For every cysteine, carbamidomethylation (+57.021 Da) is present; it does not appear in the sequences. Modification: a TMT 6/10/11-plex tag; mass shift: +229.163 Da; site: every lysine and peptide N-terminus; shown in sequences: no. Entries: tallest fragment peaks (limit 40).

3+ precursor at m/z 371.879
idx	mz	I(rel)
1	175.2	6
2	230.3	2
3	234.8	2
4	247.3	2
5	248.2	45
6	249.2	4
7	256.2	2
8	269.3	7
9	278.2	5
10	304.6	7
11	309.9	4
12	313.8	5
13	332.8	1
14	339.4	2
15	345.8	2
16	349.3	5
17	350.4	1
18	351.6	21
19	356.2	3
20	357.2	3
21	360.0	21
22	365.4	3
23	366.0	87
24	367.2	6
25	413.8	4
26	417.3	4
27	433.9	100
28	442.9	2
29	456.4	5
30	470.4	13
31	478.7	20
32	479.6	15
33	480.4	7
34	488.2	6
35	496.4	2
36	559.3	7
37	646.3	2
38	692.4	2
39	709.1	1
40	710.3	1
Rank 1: HTSAALER, probability 99%
Elemental formula: C44[13C]4H81N14[15N]O15; Explained intensity: 32%; Cleavages seen: 5 of 7; Protein: Phosphatase and actin regulator 1 (Phactr1, Q2M3X8)
What each peak is:
- y1, 175.2
- b2(2+), 234.8
- b3(2+), 278.2
- b4(2+), 313.8
- b5(2+), 349.3
- p-H2O(3+), 366.0
- y3, 417.3
- b7(2+), 470.4
- y4, 488.2
- y5, 559.3
- y6, 646.3

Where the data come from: Organism: Mus musculus. Peptides were generated by digestion with trypsin. MS2 fragmentation method: CID. MS2 resolution: low (0.5 m/z tolerance).